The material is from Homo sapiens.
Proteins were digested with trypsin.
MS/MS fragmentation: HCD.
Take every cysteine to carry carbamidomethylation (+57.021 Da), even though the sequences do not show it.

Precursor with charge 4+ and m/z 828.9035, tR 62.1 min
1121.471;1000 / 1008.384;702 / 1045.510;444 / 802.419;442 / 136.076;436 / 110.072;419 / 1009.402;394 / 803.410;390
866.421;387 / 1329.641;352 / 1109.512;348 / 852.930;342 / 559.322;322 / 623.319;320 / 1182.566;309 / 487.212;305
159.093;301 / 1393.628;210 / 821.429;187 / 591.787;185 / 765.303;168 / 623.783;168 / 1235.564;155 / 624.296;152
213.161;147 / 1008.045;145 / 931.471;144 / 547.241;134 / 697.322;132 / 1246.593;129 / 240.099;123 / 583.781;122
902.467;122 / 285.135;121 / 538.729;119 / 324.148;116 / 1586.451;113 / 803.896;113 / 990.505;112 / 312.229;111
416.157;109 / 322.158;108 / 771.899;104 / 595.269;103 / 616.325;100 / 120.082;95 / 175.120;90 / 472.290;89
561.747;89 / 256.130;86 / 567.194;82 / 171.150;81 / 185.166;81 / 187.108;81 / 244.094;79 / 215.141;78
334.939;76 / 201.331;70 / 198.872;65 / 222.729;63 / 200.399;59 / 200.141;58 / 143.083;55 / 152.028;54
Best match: YWHYDENLLTSSVVIVFHNEGWSTLM(+15.99)R
Estimated confidence: high, 99%
Elemental formula: C152H218N38O44S
Precursor error: +4.2 ppm
Backbone bonds with an ion: 14 of 26
Order not shown by the fragments: Y1-H3, Y4-D5, E6-N7, L9-S12, I15-V16, N19-E20, G21-W22, S23-L25
Marked peaks:
175.120	y1
322.158	y2
623.319	y5
866.421	y7
1109.512	y9
623.783	y10^2+
1393.628	y11
697.322	y11^2+
803.410	y13^2+
852.930	y14^2+
902.467	y15^2+
487.212	b3
765.303	b5
1008.384	b7
1121.471	b8
472.290	y4-CH4SO
559.322	y5-CH4SO
802.419	y7-CH4SO
931.471	y8-CH4SO
1045.510	y9-CH4SO
1182.566	y10-CH4SO
591.787	y10-CH4SO^2+
1329.641	y11-CH4SO
185.166	internal-VI-CO
187.108	internal-SV
213.161	internal-VI
215.141	internal-LT
244.094	internal-EN
285.135	internal-FH
312.229	internal-VVI
324.148	internal-WH
416.157	internal-HYD
110.072	imm H
120.082	imm F
136.076	imm Y
159.093	imm W